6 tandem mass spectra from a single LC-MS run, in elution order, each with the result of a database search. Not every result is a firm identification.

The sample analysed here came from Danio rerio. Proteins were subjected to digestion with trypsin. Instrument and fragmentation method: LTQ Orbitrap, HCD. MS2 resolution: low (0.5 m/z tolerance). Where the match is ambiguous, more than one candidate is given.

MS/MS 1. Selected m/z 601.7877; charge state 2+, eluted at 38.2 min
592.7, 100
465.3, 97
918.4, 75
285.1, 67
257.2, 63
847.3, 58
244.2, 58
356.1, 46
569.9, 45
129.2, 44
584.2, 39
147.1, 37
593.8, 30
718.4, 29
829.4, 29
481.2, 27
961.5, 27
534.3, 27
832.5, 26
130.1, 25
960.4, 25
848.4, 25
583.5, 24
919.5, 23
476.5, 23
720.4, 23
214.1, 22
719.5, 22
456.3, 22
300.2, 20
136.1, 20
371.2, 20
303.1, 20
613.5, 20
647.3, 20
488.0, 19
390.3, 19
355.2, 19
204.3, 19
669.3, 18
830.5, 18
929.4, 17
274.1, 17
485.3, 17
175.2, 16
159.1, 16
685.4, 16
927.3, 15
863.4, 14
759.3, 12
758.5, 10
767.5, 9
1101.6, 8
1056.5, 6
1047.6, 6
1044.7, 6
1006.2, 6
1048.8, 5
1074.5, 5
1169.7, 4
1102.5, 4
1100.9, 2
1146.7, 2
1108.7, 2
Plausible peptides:
1) [Delta:H(2)C(2)]-EEAEALYHSK (probable, 90%)
Intensity explained: 45%
Observed mass: 1201.561 Da
Fragment matches: 136.1 = Imm-Y, 147.1 = y1, 257.2 = a2, 285.1 = b2, 356.1 = b3, 371.2 = y3, 485.3 = b8 2+ or b4, 534.3 = y4, 592.7 = prec-H2O 2+, 647.3 = y5, 669.3 = b6, 718.4 = y6, 829.4 = y7-H2O, 830.5 = y7-H2O isotope, 832.5 = b7, 847.3 = y7, 848.4 = y7 isotope, 918.4 = y8, 919.5 = y8 isotope, 1047.6 = y9, 1056.5 = b9

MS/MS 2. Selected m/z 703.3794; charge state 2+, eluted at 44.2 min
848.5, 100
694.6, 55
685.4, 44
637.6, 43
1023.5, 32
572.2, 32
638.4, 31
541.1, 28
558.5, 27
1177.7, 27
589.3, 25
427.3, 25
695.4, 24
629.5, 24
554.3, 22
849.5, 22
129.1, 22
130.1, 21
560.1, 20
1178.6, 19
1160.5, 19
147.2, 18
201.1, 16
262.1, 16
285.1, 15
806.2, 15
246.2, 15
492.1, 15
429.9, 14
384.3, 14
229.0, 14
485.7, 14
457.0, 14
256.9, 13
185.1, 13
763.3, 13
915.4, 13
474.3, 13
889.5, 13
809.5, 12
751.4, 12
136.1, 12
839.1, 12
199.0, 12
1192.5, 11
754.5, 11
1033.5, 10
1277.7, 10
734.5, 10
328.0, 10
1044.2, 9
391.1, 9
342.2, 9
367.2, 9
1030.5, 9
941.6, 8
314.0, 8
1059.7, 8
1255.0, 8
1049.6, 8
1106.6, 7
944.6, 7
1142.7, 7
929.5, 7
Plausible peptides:
1) MPSNKPLASAYVK (secure, 99%)
Intensity explained: 39%
Observed mass: 1404.744 Da
Termini: one end was not made by the enzyme
Fragment matches: 129.1 = y1-H2O, 136.1 = Imm-Y, 147.2 = y1, 201.1 = a2, 229.0 = b2, 246.2 = y2, 558.5 = b5, 589.3 = y11 2+, 638.4 = y6, 694.6 = prec-H2O 2+, 734.5 = y7-NH3, 751.4 = y7 or b7-NH3, 848.5 = y8, 849.5 = y8 isotope, 1142.7 = b11-H2O, 1160.5 = b11, 1177.7 = y11, 1178.6 = y11 isotope

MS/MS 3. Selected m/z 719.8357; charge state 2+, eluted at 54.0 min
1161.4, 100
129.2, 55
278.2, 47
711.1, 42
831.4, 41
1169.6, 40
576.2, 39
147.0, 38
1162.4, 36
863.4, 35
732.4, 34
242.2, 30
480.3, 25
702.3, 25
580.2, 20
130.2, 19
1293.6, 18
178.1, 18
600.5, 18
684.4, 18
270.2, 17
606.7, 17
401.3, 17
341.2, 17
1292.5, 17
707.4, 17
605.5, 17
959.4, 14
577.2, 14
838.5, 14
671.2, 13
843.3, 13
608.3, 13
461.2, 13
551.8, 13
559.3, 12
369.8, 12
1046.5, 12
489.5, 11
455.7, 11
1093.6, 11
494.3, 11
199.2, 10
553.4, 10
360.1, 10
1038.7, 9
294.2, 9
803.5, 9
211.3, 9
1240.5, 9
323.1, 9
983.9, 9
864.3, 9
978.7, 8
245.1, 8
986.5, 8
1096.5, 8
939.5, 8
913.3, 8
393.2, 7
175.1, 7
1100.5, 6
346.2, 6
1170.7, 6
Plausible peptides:
1) [Acetyl]-RFDDGVVQSDMK (probable, 85%)
2) another sequence or form (outside chance, 15%)
Intensity explained: 53%
Observed mass: 1437.657 Da
Fragment matches: 129.2 = y1-H2O, 147.0 = y1, 199.2 = b1, 278.2 = y2, 346.2 = b2, 393.2 = y3, 461.2 = b3, 480.3 = y4 or b8 2+, 576.2 = b4, 577.2 = b4 isotope, 608.3 = y5, 707.4 = y6, 711.1 = prec-H2O 2+, 732.4 = b6, 831.4 = b7, 863.4 = y8, 864.3 = y8 isotope, 959.4 = b8, 1046.5 = b9, 1161.4 = b10, 1162.4 = b10 isotope, 1240.5 = y11, 1292.5 = b11

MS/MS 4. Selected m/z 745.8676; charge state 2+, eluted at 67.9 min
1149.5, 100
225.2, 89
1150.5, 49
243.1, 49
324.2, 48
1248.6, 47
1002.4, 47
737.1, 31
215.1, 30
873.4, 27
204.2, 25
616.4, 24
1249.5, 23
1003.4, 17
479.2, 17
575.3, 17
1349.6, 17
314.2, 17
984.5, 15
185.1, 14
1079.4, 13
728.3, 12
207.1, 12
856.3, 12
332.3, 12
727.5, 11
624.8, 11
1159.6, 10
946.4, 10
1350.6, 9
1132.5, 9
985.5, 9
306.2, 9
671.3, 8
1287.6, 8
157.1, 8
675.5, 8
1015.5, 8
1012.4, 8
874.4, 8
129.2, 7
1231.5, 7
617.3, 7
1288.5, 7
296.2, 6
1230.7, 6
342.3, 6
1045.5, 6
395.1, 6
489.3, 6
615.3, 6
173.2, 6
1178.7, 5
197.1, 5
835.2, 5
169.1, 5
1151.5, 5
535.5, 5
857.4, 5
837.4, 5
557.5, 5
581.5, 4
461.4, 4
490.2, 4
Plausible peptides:
1) [Acetyl]-VTVFEQEHFQGK (probable, 85%)
2) another sequence or form (outside chance, 15%)
Intensity explained: 81%
Observed mass: 1489.721 Da
Fragment matches: 129.2 = y1-H2O, 204.2 = y2, 215.1 = a2, 225.2 = b2-H2O, 243.1 = b2, 314.2 = a3, 324.2 = b3-H2O, 332.3 = y3, 342.3 = b3, 479.2 = y4, 489.3 = b4, 575.3 = y9 2+, 616.4 = y5, 617.3 = y5 isotope, 624.8 = y10 2+, 675.5 = y11 2+, 728.3 = b6-H2O or y6-NH3, 737.1 = prec-H2O 2+, 856.3 = y7-NH3, 873.4 = y7, 874.4 = y7 isotope, 984.5 = y8-H2O or a8, 1002.4 = y8, 1003.4 = y8 isotope, 1012.4 = b8, 1132.5 = y9-NH3, 1149.5 = y9, 1150.5 = y9 isotope, 1159.6 = b9, 1230.7 = y10-H2O, 1231.5 = y10-NH3, 1248.6 = y10, 1249.5 = y10 isotope, 1287.6 = b10, 1288.5 = b10 isotope, 1349.6 = y11, 1350.6 = y11 isotope

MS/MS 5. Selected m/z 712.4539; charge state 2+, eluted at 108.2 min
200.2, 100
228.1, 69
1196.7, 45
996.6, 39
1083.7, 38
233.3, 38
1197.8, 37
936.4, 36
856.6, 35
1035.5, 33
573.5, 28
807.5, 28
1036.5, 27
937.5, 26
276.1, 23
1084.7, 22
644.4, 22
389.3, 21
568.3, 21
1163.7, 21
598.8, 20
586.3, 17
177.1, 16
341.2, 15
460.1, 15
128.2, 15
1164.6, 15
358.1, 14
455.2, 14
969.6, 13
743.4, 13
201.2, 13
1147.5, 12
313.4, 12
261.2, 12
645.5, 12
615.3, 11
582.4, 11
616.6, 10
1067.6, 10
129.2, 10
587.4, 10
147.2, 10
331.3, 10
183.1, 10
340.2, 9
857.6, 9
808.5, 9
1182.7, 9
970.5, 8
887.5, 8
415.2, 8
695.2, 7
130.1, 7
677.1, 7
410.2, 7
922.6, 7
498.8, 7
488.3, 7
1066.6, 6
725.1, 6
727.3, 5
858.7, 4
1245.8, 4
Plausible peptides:
1) [Carbamidomethyl]-GILNILQLNLKK (favoured, 70%)
2) another sequence or form (outside chance, 30%)
Observed mass: 1422.893 Da
Fragment matches: 147.2 = y1, 200.2 = a2, 228.1 = b2, 341.2 = b3, 455.2 = b4, 568.3 = b5, 598.8 = y10 2+, 615.3 = y5, 743.4 = y6, 856.6 = y7, 857.6 = y7 isotope, 922.6 = b8, 969.6 = y8, 970.5 = y8 isotope, 1066.6 = y9-NH3, 1083.7 = y9, 1084.7 = y9 isotope, 1196.7 = y10, 1197.8 = y10 isotope

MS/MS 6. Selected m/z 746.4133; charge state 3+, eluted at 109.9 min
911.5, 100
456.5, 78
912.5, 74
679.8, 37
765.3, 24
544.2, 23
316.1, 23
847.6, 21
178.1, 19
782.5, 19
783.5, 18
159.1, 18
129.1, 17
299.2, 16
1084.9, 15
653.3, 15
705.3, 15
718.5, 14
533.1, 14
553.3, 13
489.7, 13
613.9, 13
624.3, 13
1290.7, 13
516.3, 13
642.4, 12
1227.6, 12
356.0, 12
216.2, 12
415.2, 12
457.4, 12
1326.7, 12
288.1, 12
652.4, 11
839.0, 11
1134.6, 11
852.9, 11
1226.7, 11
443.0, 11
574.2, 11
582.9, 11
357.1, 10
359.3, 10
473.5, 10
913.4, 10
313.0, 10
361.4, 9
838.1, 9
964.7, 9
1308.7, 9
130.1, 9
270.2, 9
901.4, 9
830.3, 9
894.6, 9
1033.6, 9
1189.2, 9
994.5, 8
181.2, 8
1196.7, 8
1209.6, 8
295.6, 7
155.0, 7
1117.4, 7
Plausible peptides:
1) WEVEPLKENTVPGDLGLVLK with an M+1 precursor (probable, 90%)
Intensity explained: 40%
Observed mass: 2236.218 Da (M+1 peak)
Fragment matches: 129.1 = y1-H2O, 159.1 = Imm-W, 288.1 = a2, 316.1 = b2, 359.3 = y3, 415.2 = b3, 456.5 = y9 2+, 544.2 = b4, 642.4 = y6, 894.6 = y9-NH3, 911.5 = y9, 912.5 = y9 isotope, 994.5 = b8-NH3, 1209.6 = b10-NH3, 1226.7 = b10